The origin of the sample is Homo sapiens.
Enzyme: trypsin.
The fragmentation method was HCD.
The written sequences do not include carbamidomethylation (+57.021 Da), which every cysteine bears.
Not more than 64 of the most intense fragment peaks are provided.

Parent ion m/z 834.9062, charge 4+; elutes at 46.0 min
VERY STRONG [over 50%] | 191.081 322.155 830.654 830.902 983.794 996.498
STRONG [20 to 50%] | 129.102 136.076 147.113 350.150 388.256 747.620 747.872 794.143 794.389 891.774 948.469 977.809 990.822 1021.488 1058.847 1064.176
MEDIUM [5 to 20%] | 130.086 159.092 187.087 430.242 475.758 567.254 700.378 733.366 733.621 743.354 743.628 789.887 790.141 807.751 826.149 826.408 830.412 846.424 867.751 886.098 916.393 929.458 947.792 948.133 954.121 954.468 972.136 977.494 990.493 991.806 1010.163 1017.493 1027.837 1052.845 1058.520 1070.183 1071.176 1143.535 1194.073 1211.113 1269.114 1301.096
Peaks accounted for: 147.11: y1, 388.26: y3, 794.39: y7, 475.76: y8(2+), 1211.11: y20(2+), 807.75: y20(3+), 891.77: y22(3+), 929.46: y23(3+), 948.47: y24(3+), 977.49: y25(3+), 733.37: y25(4+), 996.50: y26(3+), 747.62: y26(4+), 1058.52: y27(3+), 794.14: y27(4+), 350.15: b2, 916.39: b8, 1194.07: b20(2+), 983.79: b25(3+), 1021.49: b26(3+), 1064.18: b27(3+), 129.10: y1-18, 130.09: y1-17, 322.16: a2, 830.41: p-18(4+), 830.65: p-17(4+), 136.08: immonium Y, 159.09: immonium W, 733.62: y25(4+)+i, 747.87: y26(4+)+i, 830.90: p-17(4+)+i, 1058.85: y27(3+)+i
Peptide: YWGSGLHDKNGKSYRFMIMDRFGSDLQK, probability 0.90
Formula: C149H222N42O42S2; Protein's organism: Homo sapiens; Order taken from the database: H7-D8, K9-D20, F22-D25